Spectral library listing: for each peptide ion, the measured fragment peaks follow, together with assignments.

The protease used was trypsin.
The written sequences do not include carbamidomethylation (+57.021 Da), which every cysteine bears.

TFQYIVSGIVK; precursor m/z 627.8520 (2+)
(153.114 | 190)
(155.115 | 227)
(183.147 | 335)
(186.120 | 133)
(192.058 | 305)
(201.118 | 155)
(207.109 | 134)
(211.923 | 279)
(212.232 | 186)
(212.310 | 213)
(212.344 | 220)
(213.115 | 138)
(215.114 | 221)
(215.136 | 137)
(217.081 | 655)
(217.128 | 147)
(221.125 | 999) "a2"
(225.309 | 157)
(227.098 | 238)
(229.113 | 196)
(235.103 | 252)
(242.093 | 247)
(244.162 | 323)
(249.120 | 190) "b2"
(253.094 | 144)
(256.162 | 165)
(274.114 | 262)
(283.162 | 170)
(322.143 | 127)
(329.136 | 140)
(342.197 | 166)
(360.193 | 248)
(369.126 | 130)
(375.148 | 304)
(377.179 | 224) "b3"
(385.208 | 142)
(397.657 | 208)
(405.206 | 137)
(426.191 | 137)
(492.283 | 426)
(495.290 | 186)
(503.302 | 175)
(504.322 | 147)
(509.252 | 163)
(520.271 | 137)
(546.602 | 134)
(564.261 | 141)
(572.808 | 719)
(573.302 | 192)
(586.373 | 130)
(602.379 | 352) "y6"
(607.302 | 169)
(611.312 | 163)
(708.370 | 199)
(715.463 | 316) "y7"
(718.613 | 148)
(771.433 | 202)
(837.406 | 206)
(839.365 | 212)
(878.522 | 295) "y8"
(918.508 | 399)
(950.492 | 150)
(1046.563 | 131)
(1142.195 | 144)
Est. probability: 99%